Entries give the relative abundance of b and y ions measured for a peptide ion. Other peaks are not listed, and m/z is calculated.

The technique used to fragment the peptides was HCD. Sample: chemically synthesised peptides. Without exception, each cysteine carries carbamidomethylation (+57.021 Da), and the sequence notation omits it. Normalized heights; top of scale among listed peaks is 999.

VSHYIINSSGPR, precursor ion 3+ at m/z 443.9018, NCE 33
136.589 28 y2 2+
175.119 183 y1
187.108 27 b2
208.616 26 y4 2+
252.132 33 y5 2+
272.172 226 y2
300.661 18 b5 2+
324.167 512 b3
329.193 902 y3
416.225 881 y4
487.230 898 b4
503.257 999 y5
600.314 866 b5
617.300 951 y6
730.384 54 y7
827.441 53 b7
1006.532 17 y9

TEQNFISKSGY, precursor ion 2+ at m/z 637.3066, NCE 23
182.081 305 y1
231.098 426 b2
239.103 237 y2
326.135 182 y3
359.156 222 b3
401.211 16 y7 2+
454.230 293 y4
458.232 54 y8 2+
473.199 195 b4
474.743 13 b8 2+
518.259 49 b9 2+
522.261 606 y9 2+
541.262 999 y5
546.770 101 b10 2+
586.783 64 y10 2+
620.267 409 b5
654.346 870 y6
733.352 242 b6
801.414 404 y7
820.384 87 b7
915.457 563 y8
948.479 65 b8
1035.510 178 b9
1043.516 419 y9
1092.532 187 b10
1172.558 14 y10

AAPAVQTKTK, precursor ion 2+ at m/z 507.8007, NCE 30
143.081 44 b2
147.113 69 y1
240.134 17 b3
436.764 999 y8 2+
472.282 81 y9 2+
605.362 41 y5
704.430 74 y6
775.467 42 y7
872.520 126 y8

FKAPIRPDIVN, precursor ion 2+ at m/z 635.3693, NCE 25
133.061 203 y1
232.129 100 y2
276.171 865 b2
345.213 17 y3
347.208 528 b3
444.261 22 b4
462.269 27 y8 2+
463.266 42 b8 2+
497.788 36 y9 2+
519.808 171 b9 2+
557.293 60 y5
561.835 139 y10 2+
569.343 739 b10 2+
713.446 34 b6
826.478 19 y7
923.531 970 y8
925.525 47 b8
994.568 999 y9
1038.609 142 b9
1137.678 133 b10

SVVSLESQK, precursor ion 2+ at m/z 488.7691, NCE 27
147.113 190 y1
187.108 692 b2
275.171 33 y2
286.176 82 b3
362.203 74 y3
373.208 54 b4
395.719 155 y7 2+
491.246 143 y4
604.330 194 y5
691.362 718 y6
790.430 999 y7

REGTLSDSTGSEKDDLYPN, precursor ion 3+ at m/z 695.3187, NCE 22
133.061 15 y1
230.114 999 y2
286.151 12 b2
343.172 2 b3
380.185 3 b7 2+
393.177 55 y3
423.701 4 b8 2+
444.220 10 b4
546.252 2 b11 2+
557.304 33 b5
610.773 3 b12 2+
644.336 18 b6
674.821 7 b13 2+
732.334 18 b14 2+
759.363 34 b7
789.848 45 b15 2+
846.390 208 b16 2+
846.395 208 b8
864.410 5 y7
871.392 25 y16 2+
927.921 922 b17 2+
947.443 39 b9
976.448 3 b18 2+
1004.464 17 b10
1080.484 6 y9
1091.496 19 b11
1137.506 9 y10
1220.539 47 b12
1348.634 3 b13